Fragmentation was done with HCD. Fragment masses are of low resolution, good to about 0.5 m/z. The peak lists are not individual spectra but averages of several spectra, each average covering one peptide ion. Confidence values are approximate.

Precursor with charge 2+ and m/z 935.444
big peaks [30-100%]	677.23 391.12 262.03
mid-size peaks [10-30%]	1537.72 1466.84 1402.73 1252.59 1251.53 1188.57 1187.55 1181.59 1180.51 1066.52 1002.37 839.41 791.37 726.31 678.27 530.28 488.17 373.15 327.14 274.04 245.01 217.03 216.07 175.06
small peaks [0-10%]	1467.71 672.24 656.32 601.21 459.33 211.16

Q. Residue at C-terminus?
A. Lysine [K].

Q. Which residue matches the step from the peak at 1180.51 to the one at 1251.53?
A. Observed difference: 71.02. Matching residue: alanine (A). Residue mass: 71.04.

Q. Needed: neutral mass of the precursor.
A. The expression (m/z − 1.00728) × 2 evaluates to 1868.873 Da.

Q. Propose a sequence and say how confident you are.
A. NFAASQANYILGDNPM[+15.9949]K
Estimated probability: 99%

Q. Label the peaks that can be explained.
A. 262.03 (b(2)) | 391.12 (y(3)) | 677.23 (y(6)) | 245.01 (b(2)-NH3) | 1251.53 (y(11)) | 678.27 (y(6) iso1) | 1252.59 (y(11) iso1) | 1066.52 (y(9)) | 1180.51 (y(10)) | 488.17 (y(4)-NH3) | 1181.59 (y(10) iso1) | 373.15 (y(3)-H2O) | 1537.72 (y(14)) | 672.24 (b(7)-H2O) | 601.21 (b(6)-H2O)